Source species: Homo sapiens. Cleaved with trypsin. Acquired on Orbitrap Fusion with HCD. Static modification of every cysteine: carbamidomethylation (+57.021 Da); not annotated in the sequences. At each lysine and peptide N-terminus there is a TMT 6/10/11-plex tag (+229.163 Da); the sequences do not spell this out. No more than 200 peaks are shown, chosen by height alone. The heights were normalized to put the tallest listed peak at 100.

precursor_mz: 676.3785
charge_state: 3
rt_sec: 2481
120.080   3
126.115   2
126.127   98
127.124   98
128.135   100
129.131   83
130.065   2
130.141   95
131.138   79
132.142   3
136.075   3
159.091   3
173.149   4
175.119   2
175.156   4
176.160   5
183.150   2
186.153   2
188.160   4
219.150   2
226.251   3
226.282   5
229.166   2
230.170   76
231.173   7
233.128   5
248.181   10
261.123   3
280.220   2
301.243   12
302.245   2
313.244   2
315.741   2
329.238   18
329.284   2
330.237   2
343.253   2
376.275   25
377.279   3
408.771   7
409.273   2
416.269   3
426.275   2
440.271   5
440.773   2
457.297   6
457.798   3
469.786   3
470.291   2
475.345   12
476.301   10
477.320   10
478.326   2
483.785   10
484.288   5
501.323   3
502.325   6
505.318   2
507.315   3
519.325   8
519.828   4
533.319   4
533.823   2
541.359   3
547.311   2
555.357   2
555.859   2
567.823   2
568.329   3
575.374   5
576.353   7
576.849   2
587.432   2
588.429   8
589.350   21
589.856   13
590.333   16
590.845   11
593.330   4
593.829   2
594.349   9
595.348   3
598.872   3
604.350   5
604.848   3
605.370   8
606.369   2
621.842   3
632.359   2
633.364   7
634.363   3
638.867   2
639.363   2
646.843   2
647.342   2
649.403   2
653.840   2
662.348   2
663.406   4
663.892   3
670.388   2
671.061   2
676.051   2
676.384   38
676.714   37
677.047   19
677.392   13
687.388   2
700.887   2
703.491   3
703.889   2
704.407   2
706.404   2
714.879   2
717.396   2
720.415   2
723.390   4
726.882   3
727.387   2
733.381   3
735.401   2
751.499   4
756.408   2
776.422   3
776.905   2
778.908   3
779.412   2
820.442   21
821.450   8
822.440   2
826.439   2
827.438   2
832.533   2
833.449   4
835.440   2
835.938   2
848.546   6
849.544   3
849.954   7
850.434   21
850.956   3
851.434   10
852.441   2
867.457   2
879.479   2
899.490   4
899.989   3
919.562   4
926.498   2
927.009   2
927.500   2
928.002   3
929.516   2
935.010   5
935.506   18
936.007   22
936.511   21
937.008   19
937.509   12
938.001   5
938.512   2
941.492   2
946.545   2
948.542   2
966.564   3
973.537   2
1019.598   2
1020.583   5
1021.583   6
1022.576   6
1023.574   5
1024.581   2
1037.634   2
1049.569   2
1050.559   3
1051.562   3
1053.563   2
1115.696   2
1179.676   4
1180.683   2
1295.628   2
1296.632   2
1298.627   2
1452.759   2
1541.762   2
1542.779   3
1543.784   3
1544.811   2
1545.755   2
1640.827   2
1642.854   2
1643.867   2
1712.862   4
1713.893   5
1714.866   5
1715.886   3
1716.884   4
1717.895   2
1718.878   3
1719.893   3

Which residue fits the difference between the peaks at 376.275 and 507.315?
The step is 131.040; methionine (M) has residue mass 131.040 and matches it.

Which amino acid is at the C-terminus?
K, that is, lysine.

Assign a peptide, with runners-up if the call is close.
#1 VFVCDKPESMK, 0.99

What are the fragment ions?
imm F at 120.08, reporter at 126.12, reporter at 126.13, reporter at 127.12, reporter at 128.14, reporter at 129.13, reporter at 130.14, reporter at 131.14, reporter M+1 at 132.14, intact tag at 230.17, intact tag M+1 at 231.17, a1 at 301.24, a1 M+1 at 302.25, b1 at 329.24, y1 at 376.28, y1 M+1 at 377.28, b2 at 476.30, y2 at 507.32, b3 at 575.37, y6++ at 589.35, y6++ M+1 at 589.86, y3 at 594.35, y3 M+1 at 595.35, b6++ at 604.35, b6++ M+1 at 604.85, prec+++ at 676.38, prec+++ M+1 at 676.71, prec+++ M+2 at 677.05, b8++ at 717.40, y4 at 723.39, y8++ at 726.88, y8++ M+1 at 727.39, b4 at 735.40, y9++ at 776.42, y5 at 820.44, y5 M+1 at 821.45, a5 at 822.44, b10++ at 826.44, y10++ at 849.95, b5 at 850.43, b5 M+1 at 851.43, b5 M+2 at 852.44, y8 at 1452.76

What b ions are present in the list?
b1, b2, b3, b4, b5, b6, b8 and b10.

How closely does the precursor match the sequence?
The m/z calculates to 676.3806, so the error is -3.1 ppm.

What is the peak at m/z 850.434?
The peak at m/z 850.434 belongs to b5, i.e. the first 5 residues (VFVCD), charge 1+.

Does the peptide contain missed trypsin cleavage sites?
No, none.